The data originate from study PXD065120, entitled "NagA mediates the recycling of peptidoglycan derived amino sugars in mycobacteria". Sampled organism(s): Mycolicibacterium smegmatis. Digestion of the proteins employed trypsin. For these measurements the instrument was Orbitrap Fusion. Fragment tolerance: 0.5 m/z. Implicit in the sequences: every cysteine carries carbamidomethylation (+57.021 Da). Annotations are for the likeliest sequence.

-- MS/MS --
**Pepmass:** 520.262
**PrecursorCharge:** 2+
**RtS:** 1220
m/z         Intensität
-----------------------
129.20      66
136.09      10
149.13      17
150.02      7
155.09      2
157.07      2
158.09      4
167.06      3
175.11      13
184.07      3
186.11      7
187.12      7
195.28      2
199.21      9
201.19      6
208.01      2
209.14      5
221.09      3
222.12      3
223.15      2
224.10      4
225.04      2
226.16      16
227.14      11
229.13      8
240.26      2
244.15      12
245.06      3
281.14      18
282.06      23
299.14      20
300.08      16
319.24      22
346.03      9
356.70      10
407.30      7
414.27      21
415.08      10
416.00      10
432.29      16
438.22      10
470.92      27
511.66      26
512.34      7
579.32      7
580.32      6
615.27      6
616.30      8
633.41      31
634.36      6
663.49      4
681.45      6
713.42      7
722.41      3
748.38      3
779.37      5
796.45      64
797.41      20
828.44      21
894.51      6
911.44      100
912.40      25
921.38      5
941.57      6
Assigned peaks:
175.11 y(1)
319.24 y(3)
432.29 y(4)
633.41 y(6)
796.45 y(7)
911.44 y(8)
244.15 b(2)
407.30 b(3)
157.07 y(1)-H2O
158.09 y(1)-NH3
414.27 y(4)-H2O
615.27 y(6)-H2O
616.30 y(6)-NH3
779.37 y(7)-NH3
894.51 y(8)-NH3
226.16 b(2)-H2O
136.09 Imm-Y
634.36 y(6) iso1
797.41 y(7) iso1
912.40 y(8) iso1
Likeliest peptide: KDYNSLGSR (confident)
PTMs: none
Cleavages seen: 6 of 8
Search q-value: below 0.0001
Order not fixed by the main ion series: N4-S5, G7-S8